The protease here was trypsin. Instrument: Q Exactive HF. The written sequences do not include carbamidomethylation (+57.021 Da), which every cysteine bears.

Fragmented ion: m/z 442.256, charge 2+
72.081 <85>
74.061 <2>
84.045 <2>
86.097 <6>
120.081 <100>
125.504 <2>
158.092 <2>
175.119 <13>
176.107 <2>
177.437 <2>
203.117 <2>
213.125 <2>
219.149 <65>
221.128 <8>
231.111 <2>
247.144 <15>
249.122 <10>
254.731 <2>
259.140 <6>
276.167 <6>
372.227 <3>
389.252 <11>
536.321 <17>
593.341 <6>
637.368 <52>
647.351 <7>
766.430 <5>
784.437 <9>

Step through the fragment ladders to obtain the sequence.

Taking the precursor at m/z 442.256 with its charge of 2+, we get a neutral mass of 882.497 Da.

y fragments, read from the C-terminus, starting with one water and one proton (19.018):
y1 175.119: +156.101 = R
y2 276.167: +101.048 = T
y3 389.252: +113.085 = L/I
y4 536.321: +147.069 = F
y5 637.368: +101.047 = T
y6 784.437: +147.069 = F
Whole peptide (MH+) minus the last y ion: 99.07 = V

The peptide that matches is VFTFLTR, with a calculated mass of 882.496 Da. Telling L from I takes more than these masses.

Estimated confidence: 0.99
Peak assignments: 72.08 immonium V; 74.06 immonium T; 86.10 immonium L/I; 120.08 immonium F; 158.09 y1-NH3; 175.12 y1; 219.15 a2; 221.13 FT-CO internal; 231.11 FT-H2O internal; 247.14 b2; 249.12 FT internal; 259.14 y2-NH3; 276.17 y2; 372.23 y3-NH3; 389.25 y3; 536.32 y4; 637.37 y5; 766.43 y6-H2O; 784.44 y6